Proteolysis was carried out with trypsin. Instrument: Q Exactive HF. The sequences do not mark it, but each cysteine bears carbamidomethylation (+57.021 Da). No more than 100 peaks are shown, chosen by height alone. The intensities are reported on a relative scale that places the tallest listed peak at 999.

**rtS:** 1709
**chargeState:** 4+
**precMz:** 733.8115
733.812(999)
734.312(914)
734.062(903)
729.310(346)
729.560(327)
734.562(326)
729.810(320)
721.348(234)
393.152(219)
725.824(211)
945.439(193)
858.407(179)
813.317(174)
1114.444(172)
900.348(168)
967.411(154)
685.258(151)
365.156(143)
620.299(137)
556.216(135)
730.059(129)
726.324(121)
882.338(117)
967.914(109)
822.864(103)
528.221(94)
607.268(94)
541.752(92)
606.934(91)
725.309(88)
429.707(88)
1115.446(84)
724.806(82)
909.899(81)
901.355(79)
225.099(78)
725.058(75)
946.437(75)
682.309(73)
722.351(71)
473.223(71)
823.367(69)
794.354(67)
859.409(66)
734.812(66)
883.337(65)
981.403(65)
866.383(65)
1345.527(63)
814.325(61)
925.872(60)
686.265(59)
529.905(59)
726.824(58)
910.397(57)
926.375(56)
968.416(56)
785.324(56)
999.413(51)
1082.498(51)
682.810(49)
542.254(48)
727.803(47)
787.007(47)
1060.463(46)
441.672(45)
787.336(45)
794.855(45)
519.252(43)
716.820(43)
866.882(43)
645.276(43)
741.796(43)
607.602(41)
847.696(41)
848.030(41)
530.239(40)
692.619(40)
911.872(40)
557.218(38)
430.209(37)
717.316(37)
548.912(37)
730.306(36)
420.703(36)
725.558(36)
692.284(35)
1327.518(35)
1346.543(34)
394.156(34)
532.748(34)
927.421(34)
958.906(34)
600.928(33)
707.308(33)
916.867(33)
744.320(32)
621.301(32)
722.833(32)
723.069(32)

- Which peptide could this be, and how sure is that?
  [Gln->pyro-Glu]-QGSHYEQSVDSSGHSGSHHSHTTSQER
How sure: 99%

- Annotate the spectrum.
    733.812 prec++++
  734.312 prec++++ 2nd isotope
  734.062 prec++++ isotope
  729.310 prec-H2O++++
  729.560 prec-NH3++++
  734.562 prec++++ 3rd isotope
  729.810 prec-NH3++++ isotope
  721.348 y6
  393.152 b4
  725.824 y13++
  945.439 y8
  858.407 y7
  813.317 b7
  1114.444 b10
  900.348 b8
  967.411 y18++
  685.258 b6
  365.156 a4
  620.299 y5
  556.216 b5
  730.059 prec-NH3++++ 2nd isotope
  726.324 y13++ isotope
  882.338 b8-H2O
  967.914 y18++ isotope
  822.864 y15++
  528.221 a5
  607.268 y17+++ isotope
  541.752 y9++
  606.934 y17+++
  429.707 y7++
  1115.446 b10 isotope
  909.899 y17++
  901.355 b8 isotope
  225.099 int. SH
  946.437 y8 isotope
  682.309 y12++
  722.351 y6 isotope
  473.223 y8++
  823.367 y15++ isotope
  794.354 y14++
  859.409 y7 isotope
  883.337 b8-H2O isotope
  981.403 b9-H2O
  866.383 y16++
  1345.527 b13
  814.325 b7 isotope
  925.872 b18++
  686.265 b6 isotope
  529.905 y14+++
  726.824 y13++ 2nd isotope
  910.397 y17++ isotope
  926.375 b18++ isotope
  968.416 y18++ 2nd isotope
  785.324 a7
  999.413 b9
  1082.498 y9
  682.810 y12++ isotope
  542.254 y9++ isotope
  1060.463 y20++
  441.672 b8-H2O++
  794.855 y14++ isotope
  519.252 y4
  716.820 y13-H2O++
  866.882 y16++ isotope
  645.276 y18+++
  741.796 b14++
  607.602 y17+++ 2nd isotope
  530.239 y14+++ isotope
  692.619 b20+++ isotope
  557.218 b5 isotope
  430.209 y7++ isotope
  717.316 y13-H2O++ isotope
  548.912 y15+++
  730.306 prec-NH3++++ 3rd isotope
  420.703 y7-H2O++
  692.284 b20+++
  1327.518 b13-H2O
  394.156 b4 isotope
  532.748 y9-H2O++
  927.421 y8-H2O
  958.906 y18-NH3++
  707.308 y20+++
  916.867 b18-H2O++
  621.301 y5 isotope

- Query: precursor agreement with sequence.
  m/z (calc) = 733.8111; error = +0.6 ppm.

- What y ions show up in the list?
  y4, y5, y6, y7, y8, y9, y12, y13, y14, y15, y16, y17, y18 and y20.

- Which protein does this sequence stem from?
  Filaggrin (FLG, P20930), residues 1825 to 1851.

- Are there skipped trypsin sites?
  No missed sites.